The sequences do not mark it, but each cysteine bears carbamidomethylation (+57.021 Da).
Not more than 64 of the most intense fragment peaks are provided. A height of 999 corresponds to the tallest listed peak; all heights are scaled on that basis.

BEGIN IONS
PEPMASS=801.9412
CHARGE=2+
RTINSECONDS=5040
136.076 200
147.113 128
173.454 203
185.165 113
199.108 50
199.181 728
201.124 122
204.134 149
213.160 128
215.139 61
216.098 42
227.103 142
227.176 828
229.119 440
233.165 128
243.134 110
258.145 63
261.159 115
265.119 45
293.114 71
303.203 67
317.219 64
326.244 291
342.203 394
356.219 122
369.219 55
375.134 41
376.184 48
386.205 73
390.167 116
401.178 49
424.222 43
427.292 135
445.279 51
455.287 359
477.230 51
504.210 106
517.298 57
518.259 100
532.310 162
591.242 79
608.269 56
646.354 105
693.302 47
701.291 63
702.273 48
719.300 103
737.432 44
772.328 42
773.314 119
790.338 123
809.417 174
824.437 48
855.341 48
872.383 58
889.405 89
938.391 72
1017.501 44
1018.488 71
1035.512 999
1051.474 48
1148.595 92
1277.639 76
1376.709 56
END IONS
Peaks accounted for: y1 +K 147.113; y3 +AV 317.219; y4 +Q 445.279; y5 +S 532.310; y6 +N 646.354; y7 +Y 809.417; y9 +PE 1035.512; y9^2 518.259; y10 +I 1148.595; y11 +E 1277.639; y12 +V 1376.709; b2 +II 227.176; b3 +V 326.244; b4 +E 455.287; y9-H2O 1017.501; y9-NH3 1018.488; a2 199.181; a4 427.292; IV-CO internal 185.165; PE-CO internal 199.108; VE-CO internal 201.124; IV internal 213.160; EI-CO internal 215.139; SQ internal 216.098; PE internal 227.103; VE internal 229.119; EI internal 243.134; EY-CO internal 265.119; EY internal 293.114; IVE internal 342.203; SQAV internal 386.205; PEY internal 390.167; NSQA internal 401.178; PEYN internal 504.210; PEYNS internal 591.242; PEYNSQ internal 719.300; imm(Y) 136.076
Top hit: IIVEIPEYNSQAVK
Assignment confidence: almost certain, 99%
Close rivals: none close
PTMs: none
Molecular formula: C73H119N17O23
Calculated mass: 1601.8665 Da
Precursor error: +0.9 ppm
Explained intensity: 77%
Bonds covered: 10 of 13
Protein match: Efflux transporter, RND family, MFP subunit (HMPREF0397_1343, D5RDQ8)
Residues: 203-216
Precursor neutral mass: 1601.868 Da
Stretches of unproven order: P6-E7, A12-V13

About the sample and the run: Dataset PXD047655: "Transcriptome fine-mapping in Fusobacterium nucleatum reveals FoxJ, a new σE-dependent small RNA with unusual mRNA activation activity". Taxon: Fusobacterium nucleatum subsp. nucleatum ATCC 23726. Sample conditions: strain: ATCC 23726; material: cells; genome: NZ_CP028109.1. The proteins had been digested by trypsin. Measured on Orbitrap Fusion (HCD).